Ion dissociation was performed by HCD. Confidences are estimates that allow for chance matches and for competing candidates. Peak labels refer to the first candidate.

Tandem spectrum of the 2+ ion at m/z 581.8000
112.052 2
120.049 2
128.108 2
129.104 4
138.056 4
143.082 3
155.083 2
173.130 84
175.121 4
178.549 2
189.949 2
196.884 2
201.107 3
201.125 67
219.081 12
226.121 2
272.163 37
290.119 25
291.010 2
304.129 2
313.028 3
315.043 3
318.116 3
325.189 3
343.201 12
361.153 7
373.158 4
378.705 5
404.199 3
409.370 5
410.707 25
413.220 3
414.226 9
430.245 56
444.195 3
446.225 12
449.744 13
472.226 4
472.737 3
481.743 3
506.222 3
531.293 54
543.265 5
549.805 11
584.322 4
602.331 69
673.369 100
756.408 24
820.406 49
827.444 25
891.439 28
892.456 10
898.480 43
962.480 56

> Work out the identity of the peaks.
y(1) +R (175.121) | y(4) +PSA (430.245) | y(5) +T (531.293) | y(6) +A (602.331) | y(7) +A (673.369) | y(8) +M[Oxidation] (820.406) | y(8) 2+ (410.707) | y(9) +A (891.439) | y(9) 2+ (446.225) | y(10) +A (962.480) | y(10) 2+ (481.743) | b(2) +TV (201.125) | b(3) +A (272.163) | b(4) +A (343.201) | y(4)-NH3 (413.220) | y(6)-H2O (584.322) | y(8)-CH4SO (756.408) | y(8)-CH4SO 2+ (378.705) | y(9)-CH4SO (827.444) | y(9)-CH4SO 2+ (414.226) | y(10)-CH4SO (898.480) | y(10)-CH4SO 2+ (449.744) | y(10)-H2O 2+ (472.737) | b(4)-H2O (325.189) | b(5)-H2O (472.226) | b(6)-H2O (543.265) | a(2) (173.130) | precursor-CH4SO 2+ (549.805) | internal AA (143.082) | internal AM[Oxidation] (219.081) | internal AAM[Oxidation] (290.119)

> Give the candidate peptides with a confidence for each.
TVAAM[Oxidation]AATPSAR, probability 0.90

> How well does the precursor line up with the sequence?
Theoretical m/z = 581.7979, thus error = +3.6 ppm.

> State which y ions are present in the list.
y1, y4, y5, y6, y7, y8, y9 and y10.

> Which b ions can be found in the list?
b2, b3 and b4.

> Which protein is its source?
Pseudouridylate synthase TRUB1 (TRUB1, Q8WWH5), residues 27 to 38.